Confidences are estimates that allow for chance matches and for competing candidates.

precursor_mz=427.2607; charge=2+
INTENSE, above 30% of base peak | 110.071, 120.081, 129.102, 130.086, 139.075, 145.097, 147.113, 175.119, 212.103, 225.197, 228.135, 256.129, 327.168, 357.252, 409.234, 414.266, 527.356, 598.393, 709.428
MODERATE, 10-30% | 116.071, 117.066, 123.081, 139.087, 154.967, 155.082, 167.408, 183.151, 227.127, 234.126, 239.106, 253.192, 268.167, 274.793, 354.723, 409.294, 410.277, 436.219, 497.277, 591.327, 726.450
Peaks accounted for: 147.113 is y1 +K, 357.252 is y3 +PL, 414.266 is y4 +G, 527.356 is y5 +L, 598.393 is y6 +A, 726.450 is y7 +Q, 256.129 is b2 +(+26)-TQ, 327.168 is b3 +A, 497.277 is b5 +LG, 129.102 is y1-H2O, 130.086 is y1-NH3, 709.428 is y7-NH3, 239.106 is b2-NH3, 228.135 is a2, 268.167 is internal LGP
Leading candidate: (+26)-TQALGPLK
Chance of being right: 0.80

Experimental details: Proteins were cut into peptides with trypsin. MS/MS fragmentation: HCD.